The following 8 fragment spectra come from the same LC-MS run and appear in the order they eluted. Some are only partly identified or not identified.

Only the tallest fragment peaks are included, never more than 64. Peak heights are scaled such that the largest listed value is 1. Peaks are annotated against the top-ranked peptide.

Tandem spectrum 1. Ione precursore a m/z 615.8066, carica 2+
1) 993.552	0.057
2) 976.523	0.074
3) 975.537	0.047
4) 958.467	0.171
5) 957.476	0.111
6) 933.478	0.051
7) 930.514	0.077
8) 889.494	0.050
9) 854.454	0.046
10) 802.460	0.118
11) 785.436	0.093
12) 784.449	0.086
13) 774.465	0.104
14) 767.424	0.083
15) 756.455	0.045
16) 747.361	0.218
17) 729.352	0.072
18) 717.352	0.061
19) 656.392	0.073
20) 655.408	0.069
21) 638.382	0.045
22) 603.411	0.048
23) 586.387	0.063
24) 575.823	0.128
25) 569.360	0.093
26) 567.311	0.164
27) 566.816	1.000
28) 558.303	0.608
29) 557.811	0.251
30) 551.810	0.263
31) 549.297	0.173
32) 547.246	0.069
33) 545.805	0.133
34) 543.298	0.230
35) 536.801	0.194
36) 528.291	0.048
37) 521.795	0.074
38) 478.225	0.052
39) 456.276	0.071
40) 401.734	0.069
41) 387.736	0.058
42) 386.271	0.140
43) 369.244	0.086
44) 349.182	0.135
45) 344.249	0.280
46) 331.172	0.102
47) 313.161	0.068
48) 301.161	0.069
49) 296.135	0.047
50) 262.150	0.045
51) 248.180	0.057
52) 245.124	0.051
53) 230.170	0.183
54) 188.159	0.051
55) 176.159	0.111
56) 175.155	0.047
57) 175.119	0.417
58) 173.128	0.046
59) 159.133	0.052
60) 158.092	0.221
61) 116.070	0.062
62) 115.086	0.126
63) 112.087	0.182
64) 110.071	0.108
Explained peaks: y(1) (175.119); y(2) (262.150); b(1) (386.271); b(3) (586.387); b(5) (802.460); b(5)++ (401.734); y(1)-NH3 (158.092); y(2)-NH3 (245.124); y(3)-H3PO4 (331.172); y(5)-H3PO4 (547.246); y(7)-H3PO4 (747.361); b(2)-NH3 (456.276); b(3)-NH3 (569.360); b(4)-H2O (655.408); b(4)-NH3 (656.392); b(5)-H2O (784.449); b(5)-NH3 (785.436); a(5) (774.465); precursor-H3PO4++ (566.816); imm R-NH3 (112.087); cleaved tag (230.170)
Peptide: [TMT6plex]-RSISES[Phospho]SR
How sure: 0.70
Next best: [TMT6plex]-RSISESS[Phospho]R (0.15); [TMT6plex]-RSIS[Phospho]ESSR (0.15)
Precursor neutral mass: 1229.599 Da

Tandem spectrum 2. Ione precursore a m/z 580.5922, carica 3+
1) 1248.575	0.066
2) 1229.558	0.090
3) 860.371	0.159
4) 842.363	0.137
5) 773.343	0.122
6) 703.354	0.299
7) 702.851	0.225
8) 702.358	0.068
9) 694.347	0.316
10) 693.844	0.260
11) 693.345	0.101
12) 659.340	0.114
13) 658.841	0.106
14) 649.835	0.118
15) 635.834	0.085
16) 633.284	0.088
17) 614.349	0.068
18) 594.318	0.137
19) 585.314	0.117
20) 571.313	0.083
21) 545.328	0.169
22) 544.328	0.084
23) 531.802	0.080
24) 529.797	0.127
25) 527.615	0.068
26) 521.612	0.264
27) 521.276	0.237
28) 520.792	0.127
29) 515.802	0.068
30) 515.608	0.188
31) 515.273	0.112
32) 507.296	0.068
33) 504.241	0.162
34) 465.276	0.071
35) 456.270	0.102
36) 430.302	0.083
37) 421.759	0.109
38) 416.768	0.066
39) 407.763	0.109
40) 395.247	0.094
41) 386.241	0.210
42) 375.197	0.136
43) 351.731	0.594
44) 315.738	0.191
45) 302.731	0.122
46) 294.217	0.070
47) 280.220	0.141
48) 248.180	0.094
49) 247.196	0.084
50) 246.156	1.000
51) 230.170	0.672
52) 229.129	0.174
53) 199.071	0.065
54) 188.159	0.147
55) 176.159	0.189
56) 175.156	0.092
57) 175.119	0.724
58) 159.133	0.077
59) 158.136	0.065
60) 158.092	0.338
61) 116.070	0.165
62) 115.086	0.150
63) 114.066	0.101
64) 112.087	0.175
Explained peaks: y(1) (175.119); y(2) (246.156); y(3) (375.197); y(4) (504.241); y(5) (633.284); b(1)++ (294.217); b(2)++ (351.731); y(1)-NH3 (158.092); y(2)-NH3 (229.129); y(7)-H3PO4 (773.343); b(3)-H3PO4++ (386.241); b(4)-H3PO4++ (421.759); imm R-NH3 (112.087); cleaved tag (230.170)
Peptide: [TMT6plex]-K[TMT6plex]DS[Phospho]AS[Phospho]EEEAR
How sure: 0.99
Elemental formula: C59[13C]8H114N16[15N]2O31P2
Precursor neutral mass: 1738.755 Da
Order not shown by the fragments: S3-S5

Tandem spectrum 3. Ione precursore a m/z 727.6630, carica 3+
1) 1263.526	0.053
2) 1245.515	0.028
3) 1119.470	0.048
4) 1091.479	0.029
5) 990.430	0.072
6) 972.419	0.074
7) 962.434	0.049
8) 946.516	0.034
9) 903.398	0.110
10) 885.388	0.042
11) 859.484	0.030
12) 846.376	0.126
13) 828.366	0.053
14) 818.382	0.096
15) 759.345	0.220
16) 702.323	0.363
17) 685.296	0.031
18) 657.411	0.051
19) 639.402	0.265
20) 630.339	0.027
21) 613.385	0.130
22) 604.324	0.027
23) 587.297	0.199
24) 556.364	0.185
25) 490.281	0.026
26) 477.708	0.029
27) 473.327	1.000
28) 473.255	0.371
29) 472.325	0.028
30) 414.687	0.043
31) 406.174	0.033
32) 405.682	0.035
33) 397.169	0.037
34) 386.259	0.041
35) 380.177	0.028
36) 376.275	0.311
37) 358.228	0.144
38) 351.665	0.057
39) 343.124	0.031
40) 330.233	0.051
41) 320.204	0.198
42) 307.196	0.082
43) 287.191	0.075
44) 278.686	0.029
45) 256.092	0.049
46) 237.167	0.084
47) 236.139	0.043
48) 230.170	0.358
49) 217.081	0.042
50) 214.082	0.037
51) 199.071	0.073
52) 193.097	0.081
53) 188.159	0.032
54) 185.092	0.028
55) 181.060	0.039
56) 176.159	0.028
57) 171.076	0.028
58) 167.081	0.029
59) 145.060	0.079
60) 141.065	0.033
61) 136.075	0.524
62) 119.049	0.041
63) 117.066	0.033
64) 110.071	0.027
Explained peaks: y(1) (376.275); y(2) (473.327); y(2)++ (237.167); b(1) (287.191); b(2) (358.228); b(3) (473.255); b(4) (587.297); b(5) (702.323); b(6) (759.345); b(7) (846.376); b(8) (903.398); b(9) (990.430); b(10) (1119.470); b(12) (1263.526); y(3)-H3PO4 (556.364); y(3)-H3PO4++ (278.686); y(4)-H3PO4 (657.411); b(5)-NH3 (685.296); b(7)-H2O (828.366); b(8)-H2O (885.388); b(9)-H2O (972.419); b(12)-H2O (1245.515); a(2) (330.233); a(7) (818.382); a(9) (962.434); a(10) (1091.479); int GS-CO (117.066); int GS (145.060); int SE-H2O (199.071); int SE (217.081); imm Y (136.075); cleaved tag (230.170)
Peptide: [TMT6plex]-GADNDGSGSESGYTT[Phospho]PK[TMT6plex]
How sure: 0.98
Elemental formula: C81[13C]8H140N21[15N]2O38P
Precursor neutral mass: 2179.967 Da
Order not shown by the fragments: S11-G12, Y13-T15

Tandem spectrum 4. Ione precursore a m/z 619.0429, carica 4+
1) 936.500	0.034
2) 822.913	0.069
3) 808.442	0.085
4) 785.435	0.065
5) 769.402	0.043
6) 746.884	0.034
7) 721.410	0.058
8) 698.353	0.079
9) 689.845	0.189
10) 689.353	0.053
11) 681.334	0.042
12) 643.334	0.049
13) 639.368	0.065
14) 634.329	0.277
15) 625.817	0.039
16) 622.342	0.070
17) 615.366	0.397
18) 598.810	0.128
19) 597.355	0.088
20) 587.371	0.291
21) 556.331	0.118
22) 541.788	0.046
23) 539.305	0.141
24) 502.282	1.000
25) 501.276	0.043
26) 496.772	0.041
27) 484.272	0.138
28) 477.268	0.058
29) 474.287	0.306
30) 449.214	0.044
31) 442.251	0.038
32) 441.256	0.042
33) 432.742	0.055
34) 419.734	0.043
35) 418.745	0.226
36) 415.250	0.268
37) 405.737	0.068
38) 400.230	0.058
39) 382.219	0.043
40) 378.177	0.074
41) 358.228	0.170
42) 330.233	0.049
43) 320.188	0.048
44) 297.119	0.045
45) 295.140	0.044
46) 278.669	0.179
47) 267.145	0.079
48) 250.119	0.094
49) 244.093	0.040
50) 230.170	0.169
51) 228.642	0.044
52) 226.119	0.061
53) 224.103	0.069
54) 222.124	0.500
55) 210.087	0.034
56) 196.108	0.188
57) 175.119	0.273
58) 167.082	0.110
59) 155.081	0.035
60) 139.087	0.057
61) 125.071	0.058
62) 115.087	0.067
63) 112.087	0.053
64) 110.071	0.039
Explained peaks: y(1) (175.119); y(4) (556.331); y(4)++ (278.669); b(1) (358.228); b(2) (415.250); b(3) (502.282); b(4) (615.366); y(3)-NH3 (442.251); y(4)-NH3 (539.305); y(5)-H3PO4 (639.368); y(5)-H3PO4++ (320.188); y(8)-H3PO4++ (477.268); y(9)-H3PO4++ (541.788); y(10)-H3PO4++ (598.810); y(11)-H3PO4++ (634.329); y(12)-H3PO4++ (698.353); y(13)-H3PO4++ (746.884); b(3)-H2O (484.272); b(4)-H2O (597.355); b(6)-H3PO4 (785.435); a(1) (330.233); a(3) (474.287); a(4) (587.371); int PQ (226.119); int NE (244.093); int PQR (382.219); imm R-NH3 (112.087); cleaved tag (230.170)
Peptide: [TMT6plex]-QGSITS[Phospho]PQANEQSVT[Phospho]PQRR
How sure: 0.85
Next best: [TMT6plex]-QGSIT[Phospho]SPQANEQSVT[Phospho]PQRR (0.10)
Elemental formula: C92[13C]4H164N31[15N]O40P2
Precursor neutral mass: 2472.142 Da
Order not shown by the fragments: T5-T15, P16-R18

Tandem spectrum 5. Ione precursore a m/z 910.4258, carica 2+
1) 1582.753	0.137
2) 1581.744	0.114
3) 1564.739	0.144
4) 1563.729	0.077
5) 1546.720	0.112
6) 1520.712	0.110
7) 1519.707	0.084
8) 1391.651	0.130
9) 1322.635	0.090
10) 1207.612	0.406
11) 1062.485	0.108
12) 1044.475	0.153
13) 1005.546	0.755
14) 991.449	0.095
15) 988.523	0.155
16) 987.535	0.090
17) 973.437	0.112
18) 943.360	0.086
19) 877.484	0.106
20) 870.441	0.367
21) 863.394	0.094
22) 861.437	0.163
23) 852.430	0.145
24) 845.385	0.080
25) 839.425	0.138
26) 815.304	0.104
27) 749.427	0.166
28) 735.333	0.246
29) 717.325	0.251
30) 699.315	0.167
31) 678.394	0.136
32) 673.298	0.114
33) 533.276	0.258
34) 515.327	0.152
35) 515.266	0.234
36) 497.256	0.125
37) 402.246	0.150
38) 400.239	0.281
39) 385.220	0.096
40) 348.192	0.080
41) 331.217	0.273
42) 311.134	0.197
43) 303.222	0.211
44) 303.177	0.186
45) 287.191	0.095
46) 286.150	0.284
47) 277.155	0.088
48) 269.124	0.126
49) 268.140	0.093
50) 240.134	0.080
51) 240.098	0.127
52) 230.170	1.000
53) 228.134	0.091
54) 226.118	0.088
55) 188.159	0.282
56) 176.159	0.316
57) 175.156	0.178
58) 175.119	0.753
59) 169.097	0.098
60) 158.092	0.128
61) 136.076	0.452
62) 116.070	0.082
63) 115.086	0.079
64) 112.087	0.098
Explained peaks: y(1) (175.119); y(2) (303.177); y(3) (402.246); y(4) (515.327); y(5) (678.394); y(6) (749.427); y(7) (877.484); y(8) (1005.546); y(10) (1207.612); y(11) (1322.635); b(1) (331.217); b(5) (815.304); b(6) (943.360); y(1)-NH3 (158.092); y(2)-NH3 (286.150); y(3)-NH3 (385.220); y(8)-NH3 (988.523); y(12)-H3PO4 (1391.651); b(2)-H3PO4 (400.239); b(3)-H3PO4 (515.266); b(5)-H3PO4 (717.325); b(6)-H3PO4 (845.385); b(7)-H3PO4 (973.437); b(8)-H3PO4 (1044.475); a(1) (303.222); precursor-H3PO4++ (861.437); int VQ (228.134); int YL (277.155); int AYL (348.192); imm R-NH3 (112.087); imm Y (136.076); cleaved tag (230.170)
Peptide: [TMT6plex]-TS[Phospho]DSDQQAYLVQR
How sure: 0.98
Elemental formula: C70[13C]4H120N20[15N]O30P
Precursor neutral mass: 1818.837 Da
Order not shown by the fragments: S4-D5

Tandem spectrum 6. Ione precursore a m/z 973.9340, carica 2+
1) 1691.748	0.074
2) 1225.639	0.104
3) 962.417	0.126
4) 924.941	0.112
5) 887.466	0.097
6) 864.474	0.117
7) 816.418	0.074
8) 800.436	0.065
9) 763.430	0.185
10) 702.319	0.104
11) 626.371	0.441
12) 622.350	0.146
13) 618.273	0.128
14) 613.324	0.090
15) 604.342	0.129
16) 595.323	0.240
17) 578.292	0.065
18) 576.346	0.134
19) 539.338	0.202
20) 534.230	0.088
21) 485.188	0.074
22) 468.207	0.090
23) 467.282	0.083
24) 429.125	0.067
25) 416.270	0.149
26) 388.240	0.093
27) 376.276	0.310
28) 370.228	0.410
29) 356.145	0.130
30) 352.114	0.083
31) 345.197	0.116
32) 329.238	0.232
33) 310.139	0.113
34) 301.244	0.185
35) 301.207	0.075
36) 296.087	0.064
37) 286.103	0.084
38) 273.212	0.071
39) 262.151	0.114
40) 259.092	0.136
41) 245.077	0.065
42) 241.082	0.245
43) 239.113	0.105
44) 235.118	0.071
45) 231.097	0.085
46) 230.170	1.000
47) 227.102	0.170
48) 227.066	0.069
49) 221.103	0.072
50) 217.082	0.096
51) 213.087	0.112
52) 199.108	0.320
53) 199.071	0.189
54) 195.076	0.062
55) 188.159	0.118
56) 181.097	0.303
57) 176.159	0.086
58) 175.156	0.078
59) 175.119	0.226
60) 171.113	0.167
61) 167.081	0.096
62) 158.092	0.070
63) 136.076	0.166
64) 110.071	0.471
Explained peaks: y(1) (175.119); y(2) (262.151); b(1) (329.238); b(2) (416.270); b(6) (800.436); b(7) (887.466); y(1)-NH3 (158.092); y(8)-H3PO4 (962.417); a(1) (301.244); precursor-H3PO4++ (924.941); cleaved tag (230.170)
Peptide: [TMT6plex]-VSPASESPFS[Phospho]EEESR
How sure: 0.80
Next best: [TMT6plex]-VSPASESPFSEEES[Phospho]R (0.05)
Precursor neutral mass: 1945.853 Da

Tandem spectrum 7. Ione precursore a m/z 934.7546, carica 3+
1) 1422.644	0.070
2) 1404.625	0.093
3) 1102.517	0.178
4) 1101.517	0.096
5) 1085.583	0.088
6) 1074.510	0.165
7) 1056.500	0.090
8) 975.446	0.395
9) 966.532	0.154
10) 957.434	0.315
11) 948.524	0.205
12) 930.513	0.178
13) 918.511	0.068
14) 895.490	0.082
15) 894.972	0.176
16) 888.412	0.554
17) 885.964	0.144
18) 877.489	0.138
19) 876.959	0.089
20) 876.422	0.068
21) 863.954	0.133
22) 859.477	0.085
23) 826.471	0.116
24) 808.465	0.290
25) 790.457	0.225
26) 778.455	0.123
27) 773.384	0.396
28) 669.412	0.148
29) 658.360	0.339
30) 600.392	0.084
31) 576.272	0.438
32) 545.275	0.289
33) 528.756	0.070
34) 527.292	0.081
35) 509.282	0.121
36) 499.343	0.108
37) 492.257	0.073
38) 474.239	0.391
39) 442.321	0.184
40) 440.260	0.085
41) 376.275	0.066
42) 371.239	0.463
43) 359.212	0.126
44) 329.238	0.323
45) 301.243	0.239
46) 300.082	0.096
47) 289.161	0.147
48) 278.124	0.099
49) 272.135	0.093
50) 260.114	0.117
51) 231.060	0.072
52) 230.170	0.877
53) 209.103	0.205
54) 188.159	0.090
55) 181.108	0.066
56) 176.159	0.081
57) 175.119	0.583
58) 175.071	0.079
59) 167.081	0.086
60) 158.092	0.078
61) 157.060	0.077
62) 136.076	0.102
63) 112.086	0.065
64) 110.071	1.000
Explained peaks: y(1) (175.119); y(3) (371.239); b(1) (359.212); b(2) (474.239); b(3) (545.275); b(4) (658.360); b(5) (773.384); b(6) (888.412); b(7) (975.446); b(8) (1074.510); y(1)-NH3 (158.092); y(4)-H3PO4 (440.260); y(5)-H3PO4 (527.292); y(8)-H3PO4 (808.465); y(9)-H3PO4 (895.490); y(10)-H3PO4 (966.532); b(7)-H2O (957.434); b(8)-H2O (1056.500); b(12)-H3PO4 (1404.625); int SS-H2O (157.060); int SS (175.071); int HA-CO (181.108); int HA (209.103); int DD (231.060); imm H (110.071); imm R-NH3 (112.086); cleaved tag (230.170)
Peptide: [TMT6plex]-EDALDDSVSSSS[Phospho]VHASPLASS[Phospho]PVR
How sure: 0.30
Next best: [TMT6plex]-EDALDDSVSS[Phospho]SSVHASPLASS[Phospho]PVR (0.20); [TMT6plex]-EDALDDSVSSS[Phospho]SVHASPLASS[Phospho]PVR (0.20); [TMT6plex]-EDALDDSVS[Phospho]SSSVHASPLASS[Phospho]PVR (0.10)
Precursor neutral mass: 2801.242 Da

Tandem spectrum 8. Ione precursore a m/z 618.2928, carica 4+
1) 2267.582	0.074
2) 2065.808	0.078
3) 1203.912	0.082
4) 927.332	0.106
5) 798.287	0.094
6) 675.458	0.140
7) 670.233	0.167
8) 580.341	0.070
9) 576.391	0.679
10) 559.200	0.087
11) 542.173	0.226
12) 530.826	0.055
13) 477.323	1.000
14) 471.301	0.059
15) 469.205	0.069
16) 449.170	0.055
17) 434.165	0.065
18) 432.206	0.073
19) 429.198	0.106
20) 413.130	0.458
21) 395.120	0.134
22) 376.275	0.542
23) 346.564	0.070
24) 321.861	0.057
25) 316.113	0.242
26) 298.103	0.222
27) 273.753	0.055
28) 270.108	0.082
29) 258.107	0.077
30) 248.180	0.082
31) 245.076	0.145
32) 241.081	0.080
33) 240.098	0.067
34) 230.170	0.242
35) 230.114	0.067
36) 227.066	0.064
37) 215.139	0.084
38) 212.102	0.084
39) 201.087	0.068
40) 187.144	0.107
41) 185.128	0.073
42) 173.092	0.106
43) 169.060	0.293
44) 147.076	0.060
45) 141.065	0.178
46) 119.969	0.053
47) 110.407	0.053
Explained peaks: y(1) (376.275); y(2) (477.323); y(3) (576.391); y(4) (675.458); b(2)-H3PO4 (169.060); b(3)-H3PO4 (298.103); b(4)-H3PO4 (413.130); b(5)-H3PO4 (542.173); b(6)-H3PO4 (670.233); b(7)-H3PO4 (798.287); b(8)-H3PO4 (927.332); int AE-CO (173.092); int IA (185.128); int TI-CO (187.144); int AE (201.087); int QT-H2O (212.102); int TI (215.139); int ED-H2O (227.066); int QT (230.114); int EQ-H2O (240.098); int ED (245.076); int EQ (258.107); int AED (316.113); int IAED (429.198); cleaved tag (230.170)
Peptide: [Acetyl]-S[Phospho]GEDEQQEQTIAEDLVVTK[TMT6plex]
How sure: 0.99
Elemental formula: C97[13C]4H166N24[15N]O44P
Precursor neutral mass: 2469.142 Da
Order not shown by the fragments: S1-L15

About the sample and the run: Species of origin: Homo sapiens. Sample conditions: strain: KKU-100; material: biliary tract cancer cells; extract: IMAC phosphopeptide enrichment. The enzyme used for digestion was trypsin. Instrument: Q Exactive.